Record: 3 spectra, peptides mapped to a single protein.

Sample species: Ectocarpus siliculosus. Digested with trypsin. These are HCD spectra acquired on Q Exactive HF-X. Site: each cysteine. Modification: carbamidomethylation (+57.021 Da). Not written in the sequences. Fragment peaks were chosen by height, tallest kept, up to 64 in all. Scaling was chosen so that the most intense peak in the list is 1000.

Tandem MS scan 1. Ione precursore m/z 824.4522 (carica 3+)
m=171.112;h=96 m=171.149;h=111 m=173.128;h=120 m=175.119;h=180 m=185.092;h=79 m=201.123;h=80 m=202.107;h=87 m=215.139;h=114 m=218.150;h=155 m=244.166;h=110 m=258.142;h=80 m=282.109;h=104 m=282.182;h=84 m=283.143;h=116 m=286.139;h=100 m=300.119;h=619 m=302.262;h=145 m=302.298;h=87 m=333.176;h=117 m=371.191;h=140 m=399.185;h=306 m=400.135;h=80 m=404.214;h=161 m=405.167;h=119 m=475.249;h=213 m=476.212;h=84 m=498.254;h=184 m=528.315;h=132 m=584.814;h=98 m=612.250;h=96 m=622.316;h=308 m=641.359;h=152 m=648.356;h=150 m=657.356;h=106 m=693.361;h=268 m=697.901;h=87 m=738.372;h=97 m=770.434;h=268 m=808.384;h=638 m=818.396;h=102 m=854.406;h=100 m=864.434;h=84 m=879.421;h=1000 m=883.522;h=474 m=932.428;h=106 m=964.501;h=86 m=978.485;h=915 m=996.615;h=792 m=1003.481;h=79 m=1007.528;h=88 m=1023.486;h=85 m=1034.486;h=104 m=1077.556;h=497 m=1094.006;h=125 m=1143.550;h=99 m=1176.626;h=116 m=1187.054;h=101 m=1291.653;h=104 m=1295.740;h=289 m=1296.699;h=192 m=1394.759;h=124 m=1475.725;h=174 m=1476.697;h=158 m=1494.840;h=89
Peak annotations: y2 218.150; y3 333.176; y4 404.214; y5 475.249; y6 622.316; y7 693.361; y8 808.384; y9 879.421; y10 978.485; y11 1077.556; y12 1176.626; y13 1291.653; y15 1475.725; y15++ 738.372; b6 528.315; b7 657.356; b8 770.434; b9 883.522; b10 996.615; b13 1295.740; b13++ 648.356; b14++ 697.901; y2-NH3 201.123; internal-VA 171.112; internal-PS 185.092; internal-PSD-H2O 282.109; internal-GVE 286.139; internal-PSD 300.119; internal-PSDV 399.185; internal-PSDVV 498.254
Call: AKTAGVEIILPSDVVVADAFAADAK
Certainty: 0.99
Not ruled out: n/a

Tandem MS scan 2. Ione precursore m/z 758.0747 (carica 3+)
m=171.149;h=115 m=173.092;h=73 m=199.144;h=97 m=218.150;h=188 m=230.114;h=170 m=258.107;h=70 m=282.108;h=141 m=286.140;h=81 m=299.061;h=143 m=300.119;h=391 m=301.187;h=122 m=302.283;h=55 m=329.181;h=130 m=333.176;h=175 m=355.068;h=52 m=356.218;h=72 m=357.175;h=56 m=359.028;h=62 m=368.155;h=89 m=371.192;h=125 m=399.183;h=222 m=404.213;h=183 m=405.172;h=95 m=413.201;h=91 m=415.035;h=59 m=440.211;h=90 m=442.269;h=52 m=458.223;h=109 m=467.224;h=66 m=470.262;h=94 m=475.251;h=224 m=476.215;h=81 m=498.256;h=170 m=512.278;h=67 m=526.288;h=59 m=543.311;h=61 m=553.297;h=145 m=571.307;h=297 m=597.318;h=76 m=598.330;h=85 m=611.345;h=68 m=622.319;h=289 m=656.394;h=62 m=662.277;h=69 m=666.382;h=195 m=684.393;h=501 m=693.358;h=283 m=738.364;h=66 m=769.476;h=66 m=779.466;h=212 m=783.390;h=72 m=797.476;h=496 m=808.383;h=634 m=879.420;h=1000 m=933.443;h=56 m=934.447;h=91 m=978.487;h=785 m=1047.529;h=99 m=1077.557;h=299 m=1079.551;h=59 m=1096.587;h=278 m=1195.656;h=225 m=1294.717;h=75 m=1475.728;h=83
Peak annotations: y2 218.150; y3 333.176; y4 404.213; y5 475.251; y6 622.319; y7 693.358; y8 808.383; y9 879.420; y9++ 440.211; y10 978.487; y11 1077.557; y15 1475.728; y15++ 738.364; b2 173.092; b3 230.114; b4 329.181; b5 458.223; b6 571.307; b7 684.393; b8 797.476; b11 1096.587; b12 1195.656; b13 1294.717; b6-H2O 553.297; b7-H2O 666.382; b8-H2O 779.466; a4 301.187; a6 543.311; a7 656.394; a8 769.476; internal-VV-CO 171.149; internal-VV 199.144; internal-ADA 258.107; internal-PSD-H2O 282.108; internal-GVE 286.140; internal-PSD 300.119; internal-EII 356.218; internal-AGVE 357.175; internal-LPSD 413.201; internal-PSDVV 498.256
Call: TAGVEIILPSDVVVADAFAADAK
Certainty: 0.99
Not ruled out: n/a

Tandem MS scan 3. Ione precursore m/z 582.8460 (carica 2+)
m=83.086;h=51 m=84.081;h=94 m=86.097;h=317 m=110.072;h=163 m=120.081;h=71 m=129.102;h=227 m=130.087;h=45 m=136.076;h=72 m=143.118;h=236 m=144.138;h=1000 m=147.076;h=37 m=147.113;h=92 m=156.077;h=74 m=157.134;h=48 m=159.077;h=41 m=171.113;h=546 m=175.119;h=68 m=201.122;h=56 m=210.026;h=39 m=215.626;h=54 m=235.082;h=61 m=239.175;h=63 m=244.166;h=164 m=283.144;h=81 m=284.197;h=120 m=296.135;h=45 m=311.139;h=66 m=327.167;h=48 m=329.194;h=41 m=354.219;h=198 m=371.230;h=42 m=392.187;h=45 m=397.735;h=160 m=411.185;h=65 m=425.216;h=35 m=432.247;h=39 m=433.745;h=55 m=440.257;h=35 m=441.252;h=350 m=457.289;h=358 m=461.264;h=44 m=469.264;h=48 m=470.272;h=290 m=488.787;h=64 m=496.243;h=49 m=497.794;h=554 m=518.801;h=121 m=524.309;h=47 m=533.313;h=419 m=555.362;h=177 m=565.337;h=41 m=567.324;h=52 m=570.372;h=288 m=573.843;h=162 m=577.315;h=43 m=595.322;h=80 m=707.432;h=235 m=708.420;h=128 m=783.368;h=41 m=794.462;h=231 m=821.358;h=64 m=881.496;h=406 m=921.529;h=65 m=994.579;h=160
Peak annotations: y1 147.113; y2 244.166; y4 457.289; y5 570.372; y6 707.432; y6++ 354.219; y7 794.462; y7++ 397.735; y8 881.496; y8++ 441.252; y9 994.579; y9++ 497.794; y10++ 533.313; b2 171.113; b3 284.197; b4 371.230; b6 595.322; b9 921.529; b9++ 461.264; y1-H2O 129.102; y1-NH3 130.087; y8-H2O++ 432.247; y9-H2O++ 488.787; y10-H2O++ 524.309; b6-H2O 577.315; a2 143.118; a6 567.324; parent-H2O++ 573.843; internal-LS 201.122; internal-LSSH 425.216; Imm-K-NH3 84.081; Imm-L/I 86.097; Imm-H 110.072
Call: VALSSHLGRPK
Certainty: 0.99
Not ruled out: n/a

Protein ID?
Phosphoglycerate kinase (Esi_0151_0005, D8LFP9).

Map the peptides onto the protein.
VALSSHLGRPK (101-111), AKTAGVEIILPSDVVVADAFAADAK (301-325), TAGVEIILPSDVVVADAFAADAK (303-325).

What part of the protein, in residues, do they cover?
They account for 36 of the protein's 444 residues (8%).